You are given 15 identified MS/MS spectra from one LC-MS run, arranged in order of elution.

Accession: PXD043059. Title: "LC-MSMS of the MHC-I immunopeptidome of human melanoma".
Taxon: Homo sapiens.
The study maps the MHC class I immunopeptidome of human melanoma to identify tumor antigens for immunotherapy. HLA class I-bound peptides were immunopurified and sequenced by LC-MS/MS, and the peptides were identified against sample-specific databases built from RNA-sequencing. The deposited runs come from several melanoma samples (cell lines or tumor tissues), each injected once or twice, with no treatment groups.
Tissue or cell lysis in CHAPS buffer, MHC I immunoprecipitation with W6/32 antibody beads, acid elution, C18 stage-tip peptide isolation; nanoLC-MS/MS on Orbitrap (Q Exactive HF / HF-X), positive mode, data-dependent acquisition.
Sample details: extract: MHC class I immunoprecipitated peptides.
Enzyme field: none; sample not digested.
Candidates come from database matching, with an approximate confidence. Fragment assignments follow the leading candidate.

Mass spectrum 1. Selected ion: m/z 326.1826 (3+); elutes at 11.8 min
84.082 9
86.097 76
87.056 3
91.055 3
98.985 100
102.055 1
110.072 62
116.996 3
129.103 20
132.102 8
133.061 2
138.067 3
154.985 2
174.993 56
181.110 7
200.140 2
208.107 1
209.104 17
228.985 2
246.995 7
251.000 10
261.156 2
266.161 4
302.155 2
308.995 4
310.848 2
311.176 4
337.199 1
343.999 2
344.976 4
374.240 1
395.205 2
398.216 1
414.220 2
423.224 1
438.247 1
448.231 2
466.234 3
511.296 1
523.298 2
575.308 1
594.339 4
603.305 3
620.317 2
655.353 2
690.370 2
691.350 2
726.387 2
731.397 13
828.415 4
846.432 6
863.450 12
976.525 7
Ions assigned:
ion	m/z
immonium K-NH3	84.082
immonium L/I	86.097
immonium N	87.056
immonium E	102.055
immonium H	110.072
y1	132.102
a2	181.110
int(AK)	200.140
b2	209.104
int(HK)	266.161
b5^2+	302.155
b3	337.199
y3	374.240
int(KEH)	395.205
b7-H2O^2+	414.220
b7^2+	423.224
b4-H2O	448.231
y4	511.296
int(KEHK)	523.298
a5	575.308
b5	603.305
b6	731.397
b7-NH3	828.415
Candidate: HAKEHKNL (99%)

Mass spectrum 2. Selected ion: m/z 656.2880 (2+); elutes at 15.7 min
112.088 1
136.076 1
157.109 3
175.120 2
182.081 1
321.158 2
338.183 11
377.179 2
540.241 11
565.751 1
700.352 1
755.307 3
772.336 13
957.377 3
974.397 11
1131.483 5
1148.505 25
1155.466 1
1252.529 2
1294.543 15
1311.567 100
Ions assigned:
ion	m/z
immonium R-NH3	112.088
immonium Y	136.076
y1	182.081
y2-NH3	321.158
y2	338.183
y4	540.241
b10^2+	565.751
b7-NH3	755.307
b7	772.336
b9	974.397
y10	1155.466
precursor	1311.567
Candidate: RQNGSNDSDRY (90%)

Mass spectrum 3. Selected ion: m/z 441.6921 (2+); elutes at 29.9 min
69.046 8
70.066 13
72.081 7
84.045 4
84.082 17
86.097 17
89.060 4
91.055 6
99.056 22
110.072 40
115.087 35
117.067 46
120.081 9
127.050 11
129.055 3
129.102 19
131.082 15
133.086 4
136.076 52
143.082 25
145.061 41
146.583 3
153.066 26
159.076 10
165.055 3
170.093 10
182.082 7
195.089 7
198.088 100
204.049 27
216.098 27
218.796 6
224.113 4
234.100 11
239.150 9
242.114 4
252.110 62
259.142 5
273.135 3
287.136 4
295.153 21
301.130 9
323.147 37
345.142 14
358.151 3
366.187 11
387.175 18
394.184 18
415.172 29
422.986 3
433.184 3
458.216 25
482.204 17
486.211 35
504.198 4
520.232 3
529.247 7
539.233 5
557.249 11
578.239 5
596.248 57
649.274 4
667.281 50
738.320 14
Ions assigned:
ion	m/z
immonium H	110.072
int(AA-CO)	115.087
a2	117.067
b2-H2O	127.050
int(SA-CO)	131.082
immonium Y	136.076
int(AA)	143.082
b2	145.061
int(SA)	159.076
y1	182.082
int(GH)	195.089
b3-H2O	198.088
b3	216.098
int(GGH)	252.110
a4	259.142
int(HY-CO)	273.135
b4	287.136
int(HY)	301.130
int(AGGH)	323.147
y2	345.142
int(GHY)	358.151
int(GGHY)	415.172
precursor-NH3^2+	433.184
y3	482.204
b7-H2O	520.232
y5	596.248
y6	667.281
y7	738.320
Candidate: GSAAGGHYY (99%)

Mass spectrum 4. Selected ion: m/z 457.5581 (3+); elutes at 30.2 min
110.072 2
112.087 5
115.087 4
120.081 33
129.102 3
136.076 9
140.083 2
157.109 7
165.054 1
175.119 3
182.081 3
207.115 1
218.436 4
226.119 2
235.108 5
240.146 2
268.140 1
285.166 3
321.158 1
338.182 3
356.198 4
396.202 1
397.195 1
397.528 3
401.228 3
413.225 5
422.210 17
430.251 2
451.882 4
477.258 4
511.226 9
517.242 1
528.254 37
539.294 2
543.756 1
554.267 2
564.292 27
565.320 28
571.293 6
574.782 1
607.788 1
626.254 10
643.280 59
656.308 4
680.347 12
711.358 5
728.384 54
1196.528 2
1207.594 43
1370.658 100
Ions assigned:
ion	m/z
immonium R-NH3	112.087
immonium F	120.081
immonium Y	136.076
y1	182.081
b4^2+	207.115
int(FS)	235.108
b2-NH3	268.140
b2	285.166
y2-NH3	321.158
y2	338.182
b3	356.198
b4-NH3	396.202
b4	413.225
y6^2+	422.210
precursor-NH3^3+	451.882
y3-NH3	477.258
b5-NH3	511.226
b9^2+	517.242
b5	528.254
y9^2+	543.756
y4-NH3	564.292
y10^2+	607.788
b6-NH3	626.254
b6	643.280
y5-NH3	711.358
y5	728.384
y10-H2O	1196.528
precursor	1370.658
Candidate: RQAGDDFSRRY (99%)

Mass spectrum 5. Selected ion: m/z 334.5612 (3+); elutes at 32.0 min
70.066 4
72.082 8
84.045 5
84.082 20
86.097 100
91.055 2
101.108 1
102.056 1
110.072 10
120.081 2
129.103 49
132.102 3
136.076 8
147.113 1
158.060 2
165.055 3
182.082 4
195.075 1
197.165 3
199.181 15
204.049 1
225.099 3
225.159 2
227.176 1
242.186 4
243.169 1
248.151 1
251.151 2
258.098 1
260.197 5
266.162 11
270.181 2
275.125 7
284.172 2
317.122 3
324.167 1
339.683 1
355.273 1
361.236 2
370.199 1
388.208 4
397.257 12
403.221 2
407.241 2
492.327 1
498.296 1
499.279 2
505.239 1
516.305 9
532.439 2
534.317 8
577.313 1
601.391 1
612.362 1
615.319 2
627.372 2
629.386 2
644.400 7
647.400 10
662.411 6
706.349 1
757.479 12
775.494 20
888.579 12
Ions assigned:
ion	m/z
immonium K-NH3	84.082
immonium L/I	86.097
immonium K	101.108
immonium H	110.072
y1	132.102
a2	199.181
b2	227.176
y2-H2O	242.186
y2-NH3	243.169
int(LH)	251.151
y2	260.197
int(HK)	266.162
int(HH)	275.125
b3	355.273
int(LHH)	388.208
y3	397.257
int(HHK)	403.221
int(IKLH)	492.327
y4-H2O	516.305
y4	534.317
y5	647.400
y6	775.494
y7	888.579
Candidate: LIKLHHKL (90%) / LLIKLHHK (5%)
Different peptides fit this precursor.

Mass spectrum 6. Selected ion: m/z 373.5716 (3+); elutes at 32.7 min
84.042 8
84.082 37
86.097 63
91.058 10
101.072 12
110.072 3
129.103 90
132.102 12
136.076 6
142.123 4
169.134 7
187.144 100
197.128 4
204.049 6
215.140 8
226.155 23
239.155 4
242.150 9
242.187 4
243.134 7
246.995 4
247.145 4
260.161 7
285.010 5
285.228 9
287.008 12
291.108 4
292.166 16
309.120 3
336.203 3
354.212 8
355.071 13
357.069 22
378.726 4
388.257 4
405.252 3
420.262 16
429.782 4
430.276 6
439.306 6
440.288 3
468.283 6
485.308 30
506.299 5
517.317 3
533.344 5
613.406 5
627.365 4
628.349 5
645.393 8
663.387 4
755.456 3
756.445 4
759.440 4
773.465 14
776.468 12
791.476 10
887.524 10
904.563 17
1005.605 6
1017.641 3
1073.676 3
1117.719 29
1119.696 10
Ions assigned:
ion	m/z
immonium K-NH3	84.082
immonium L/I	86.097
immonium Q	101.072
y1	132.102
immonium Y	136.076
a2	187.144
b2-H2O	197.128
b2	215.140
y2-H2O	242.150
y2-NH3	243.134
y2	260.161
int(PKQ)	354.212
y3	388.257
int(IKY)	405.252
int(KYK)	420.262
b7^2+	430.276
y4-NH3	468.283
y4	485.308
b4	506.299
int(KYKP)	517.317
int(IKYK)	533.344
y5	613.406
y6-NH3	759.440
y6	776.468
y7	904.563
y8	1017.641
Candidate: TIKYKPKQL (99%)

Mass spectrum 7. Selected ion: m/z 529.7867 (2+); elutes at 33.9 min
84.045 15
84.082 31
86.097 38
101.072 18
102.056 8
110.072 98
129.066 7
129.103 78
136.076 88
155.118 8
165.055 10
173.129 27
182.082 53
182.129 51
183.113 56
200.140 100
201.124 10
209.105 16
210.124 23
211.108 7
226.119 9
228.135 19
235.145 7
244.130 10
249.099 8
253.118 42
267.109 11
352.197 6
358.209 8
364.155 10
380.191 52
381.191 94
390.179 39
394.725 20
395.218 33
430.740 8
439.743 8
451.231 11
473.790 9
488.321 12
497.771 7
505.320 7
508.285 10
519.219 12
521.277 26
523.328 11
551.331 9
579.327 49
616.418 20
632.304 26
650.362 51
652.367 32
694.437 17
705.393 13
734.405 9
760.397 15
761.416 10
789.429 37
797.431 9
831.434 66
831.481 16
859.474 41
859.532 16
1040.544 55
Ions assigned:
ion	m/z
immonium E-H2O	84.045
immonium K-NH3	84.082
immonium L/I	86.097
a1	101.072
immonium E	102.056
immonium H	110.072
immonium Y	136.076
y1	182.082
a2	200.140
int(HA)	209.105
b2-H2O	210.124
b2-NH3	211.108
b2	228.135
int(EH-H2O)	249.099
y2	253.118
int(EH)	267.109
int(LEH)	380.191
y3	390.179
b7-H2O^2+	394.725
b7-NH3^2+	395.218
b8-NH3^2+	430.740
int(LEHA)	451.231
int(KLEH)	508.285
y4	519.219
precursor-NH3^2+	521.277
b5-NH3	523.328
y5	632.304
b6-NH3	652.367
y6	760.397
b7-NH3	789.429
y7	831.434
b8-H2O	859.474
Candidate: QVAKLEHAY (99%)

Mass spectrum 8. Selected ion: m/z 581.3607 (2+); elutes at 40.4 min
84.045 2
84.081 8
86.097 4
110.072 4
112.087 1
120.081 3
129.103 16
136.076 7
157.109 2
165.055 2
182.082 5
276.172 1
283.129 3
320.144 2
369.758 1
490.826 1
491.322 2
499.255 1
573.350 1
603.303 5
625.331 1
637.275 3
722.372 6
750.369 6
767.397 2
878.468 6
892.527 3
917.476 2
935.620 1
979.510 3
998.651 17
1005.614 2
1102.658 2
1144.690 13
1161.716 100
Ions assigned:
ion	m/z
immonium E-H2O	84.045
immonium K-NH3	84.081
immonium L/I	86.097
immonium R-NH3	112.087
immonium Y	136.076
y1	182.082
b6^2+	369.758
b8^2+	490.826
y7	892.527
y8	1005.614
precursor	1161.716
Candidate: RILKARLEY (90%)

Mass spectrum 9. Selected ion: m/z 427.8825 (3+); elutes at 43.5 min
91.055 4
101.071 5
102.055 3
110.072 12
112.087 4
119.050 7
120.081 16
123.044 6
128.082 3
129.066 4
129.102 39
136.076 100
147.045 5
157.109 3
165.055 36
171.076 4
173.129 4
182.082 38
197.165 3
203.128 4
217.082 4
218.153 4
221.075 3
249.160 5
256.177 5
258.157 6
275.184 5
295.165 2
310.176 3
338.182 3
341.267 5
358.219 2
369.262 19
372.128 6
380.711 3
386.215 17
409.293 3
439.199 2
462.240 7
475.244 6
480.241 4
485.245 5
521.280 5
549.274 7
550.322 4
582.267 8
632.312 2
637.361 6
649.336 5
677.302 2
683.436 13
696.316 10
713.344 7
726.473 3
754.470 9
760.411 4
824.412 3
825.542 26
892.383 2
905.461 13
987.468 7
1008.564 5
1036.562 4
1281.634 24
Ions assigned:
ion	m/z
immonium Q	101.071
immonium R-NH3	112.087
immonium Y	136.076
y1	182.082
b2	258.157
y2	295.165
a3	358.219
b3	386.215
int(YM[+15.9949]K)	439.199
a4	521.280
b4	549.274
b5-CH4SO	632.312
b5	696.316
b6-CH4SO	760.411
b6	824.412
b7	987.468
b8-CH4SO	1036.562
precursor	1281.634
Candidate: RTQYM[+15.9949]KYLY (99%)

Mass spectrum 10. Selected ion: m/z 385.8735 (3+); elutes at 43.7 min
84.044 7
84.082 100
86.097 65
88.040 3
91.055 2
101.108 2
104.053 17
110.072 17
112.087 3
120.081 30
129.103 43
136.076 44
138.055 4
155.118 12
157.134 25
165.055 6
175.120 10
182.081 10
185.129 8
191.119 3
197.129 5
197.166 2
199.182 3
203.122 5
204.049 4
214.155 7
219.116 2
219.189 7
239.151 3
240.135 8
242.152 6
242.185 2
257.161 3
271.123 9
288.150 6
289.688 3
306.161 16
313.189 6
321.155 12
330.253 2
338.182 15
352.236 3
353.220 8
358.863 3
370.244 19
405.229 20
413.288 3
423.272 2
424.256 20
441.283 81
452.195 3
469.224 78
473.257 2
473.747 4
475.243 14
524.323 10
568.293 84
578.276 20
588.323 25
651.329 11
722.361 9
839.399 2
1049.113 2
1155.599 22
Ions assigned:
ion	m/z
immonium Q-NH3	84.044
immonium K-NH3	84.082
immonium L/I	86.097
a1	101.108
immonium M	104.053
immonium R-NH3	112.087
immonium Y	136.076
int(LA-CO)	157.134
y1	182.081
int(LA)	185.129
int(QL-CO)	214.155
b2-H2O	239.151
b2-NH3	240.135
int(QL)	242.152
b2	257.161
int(MR)	288.150
int(QLA)	313.189
y2-NH3	321.155
y2	338.182
b3-H2O	352.236
b3-NH3	353.220
b3	370.244
a4	413.288
b4-H2O	423.272
b4-NH3	424.256
b4	441.283
y3-NH3	452.195
y3	469.224
b5-CH4SO	524.323
y4	568.293
b5	588.323
y5-CH4SO	651.329
precursor	1155.599
Candidate: KQLAM[+15.9949]VMRY (99%)

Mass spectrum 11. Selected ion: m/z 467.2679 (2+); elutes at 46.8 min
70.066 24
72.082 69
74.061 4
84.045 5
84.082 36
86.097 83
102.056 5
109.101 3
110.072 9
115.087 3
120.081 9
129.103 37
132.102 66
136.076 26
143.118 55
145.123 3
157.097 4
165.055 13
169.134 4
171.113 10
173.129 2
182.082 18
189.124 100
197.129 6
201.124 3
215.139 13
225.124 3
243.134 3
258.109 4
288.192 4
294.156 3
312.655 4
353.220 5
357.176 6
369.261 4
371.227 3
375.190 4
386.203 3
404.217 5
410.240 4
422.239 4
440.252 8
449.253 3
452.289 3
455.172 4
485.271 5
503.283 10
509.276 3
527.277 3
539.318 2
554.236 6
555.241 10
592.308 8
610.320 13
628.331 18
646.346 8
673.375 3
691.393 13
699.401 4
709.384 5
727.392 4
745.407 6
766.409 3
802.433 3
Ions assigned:
ion	m/z
immonium V	72.082
immonium T	74.061
immonium E-H2O	84.045
immonium K-NH3	84.082
immonium L/I	86.097
a1	102.056
int(VG-CO)	129.103
y1	132.102
int(VG)	157.097
y2-H2O	171.113
int(TV-CO)	173.129
y2	189.124
int(TV)	201.124
a2	215.139
b2-H2O	225.124
b2	243.134
y3	288.192
b3-H2O	353.220
b3	371.227
int(SSTV)	375.190
int(KSST)	404.217
b4-H2O	440.252
b6-H2O	628.331
b6	646.346
y7	691.393
b7-H2O	727.392
b7	745.407
b8	802.433
Candidate: ELKSSTVGL (99%)

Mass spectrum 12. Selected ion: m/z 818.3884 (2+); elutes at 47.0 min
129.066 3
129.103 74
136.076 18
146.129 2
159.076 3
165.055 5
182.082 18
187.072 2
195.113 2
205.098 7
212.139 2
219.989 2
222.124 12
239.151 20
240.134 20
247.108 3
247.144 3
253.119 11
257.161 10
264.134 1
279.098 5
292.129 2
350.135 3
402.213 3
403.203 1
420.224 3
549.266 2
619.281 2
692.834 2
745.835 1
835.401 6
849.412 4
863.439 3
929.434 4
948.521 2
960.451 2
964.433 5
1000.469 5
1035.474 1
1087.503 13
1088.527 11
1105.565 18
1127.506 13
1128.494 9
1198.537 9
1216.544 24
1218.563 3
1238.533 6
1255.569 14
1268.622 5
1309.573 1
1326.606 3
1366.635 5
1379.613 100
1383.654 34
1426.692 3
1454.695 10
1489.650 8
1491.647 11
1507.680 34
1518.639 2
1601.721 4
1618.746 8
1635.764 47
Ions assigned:
ion	m/z
immonium Y	136.076
int(SA)	159.076
y1	182.082
int(DA)	187.072
b2-H2O	239.151
b2-NH3	240.134
y2	253.119
b2	257.161
int(QY-CO)	264.134
int(YD)	279.098
int(QY)	292.129
y3-H2O	350.135
b3-H2O	402.213
b3-NH3	403.203
b3	420.224
b4	549.266
b5-NH3	619.281
y12-NH3^2+	745.835
b7	863.439
y7	929.434
y8	1000.469
y9	1087.503
b9-NH3	1088.527
b9	1105.565
y10-H2O	1198.537
y10	1216.544
b10	1268.622
b11-NH3	1366.635
y11	1379.613
b11	1383.654
a12	1426.692
b12	1454.695
y12-H2O	1489.650
y12	1507.680
precursor	1635.764
Candidate: KQYESARIEYDAY (99%)

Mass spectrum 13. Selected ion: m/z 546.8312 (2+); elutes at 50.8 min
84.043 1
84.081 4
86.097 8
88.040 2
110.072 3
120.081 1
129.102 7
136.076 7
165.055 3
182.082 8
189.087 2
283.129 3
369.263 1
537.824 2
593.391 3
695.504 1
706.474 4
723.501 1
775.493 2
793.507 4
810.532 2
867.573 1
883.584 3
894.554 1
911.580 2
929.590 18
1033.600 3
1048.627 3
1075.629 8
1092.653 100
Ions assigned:
ion	m/z
immonium L/I	86.097
immonium Y	136.076
y1	182.082
y2	283.129
precursor-H2O^2+	537.824
b5-NH3	593.391
a6	695.504
b6-NH3	706.474
b6	723.501
b7-NH3	793.507
b7	810.532
a8	883.584
b8-NH3	894.554
b8	911.580
precursor	1092.653
Candidate: RIRAILSTY (90%)

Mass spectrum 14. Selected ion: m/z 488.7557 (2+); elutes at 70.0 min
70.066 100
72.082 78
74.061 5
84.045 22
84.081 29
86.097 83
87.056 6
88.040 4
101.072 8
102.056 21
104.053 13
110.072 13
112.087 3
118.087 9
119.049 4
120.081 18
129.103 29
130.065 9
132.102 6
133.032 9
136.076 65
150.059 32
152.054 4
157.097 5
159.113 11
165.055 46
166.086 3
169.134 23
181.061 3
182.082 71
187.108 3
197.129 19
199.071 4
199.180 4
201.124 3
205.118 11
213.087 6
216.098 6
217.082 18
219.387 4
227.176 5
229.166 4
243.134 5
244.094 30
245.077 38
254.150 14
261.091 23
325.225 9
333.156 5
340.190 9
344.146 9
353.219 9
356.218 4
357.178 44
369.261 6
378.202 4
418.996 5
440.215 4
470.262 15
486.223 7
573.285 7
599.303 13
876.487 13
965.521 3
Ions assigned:
ion	m/z
immonium P	70.066
immonium V	72.082
immonium E-H2O	84.045
immonium L/I	86.097
a1	87.056
immonium E	102.056
immonium Y	136.076
int(PV-CO)	169.134
y1	182.082
int(PV)	197.129
int(II-CO)	199.180
a2	216.098
int(II)	227.176
int(EI)	243.134
b2	244.094
int(EII)	356.218
b3	357.178
y3	378.202
b4	470.262
b5	599.303
Candidate: NEIIEPVY (95%)

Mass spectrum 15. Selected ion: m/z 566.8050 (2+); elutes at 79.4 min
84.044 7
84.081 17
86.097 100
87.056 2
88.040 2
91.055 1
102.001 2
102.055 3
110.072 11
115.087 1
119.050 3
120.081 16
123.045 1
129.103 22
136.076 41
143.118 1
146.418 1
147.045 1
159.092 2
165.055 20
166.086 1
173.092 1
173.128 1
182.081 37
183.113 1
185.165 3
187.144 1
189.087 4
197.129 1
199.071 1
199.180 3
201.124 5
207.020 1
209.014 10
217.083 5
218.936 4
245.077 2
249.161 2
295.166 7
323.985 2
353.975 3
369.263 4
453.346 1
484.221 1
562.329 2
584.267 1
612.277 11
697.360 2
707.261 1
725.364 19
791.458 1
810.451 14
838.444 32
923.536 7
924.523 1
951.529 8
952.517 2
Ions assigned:
ion	m/z
a1	84.044
immonium L/I	86.097
immonium E	102.055
immonium Y	136.076
y1	182.081
int(SE-CO)	189.087
b2	199.071
int(SE)	217.083
y2	295.166
b4	484.221
b5	612.277
b6	725.364
a7	810.451
b7	838.444
a8	923.536
b8	951.529
Candidate: [-17.0265]-QSERQLLLY (99%)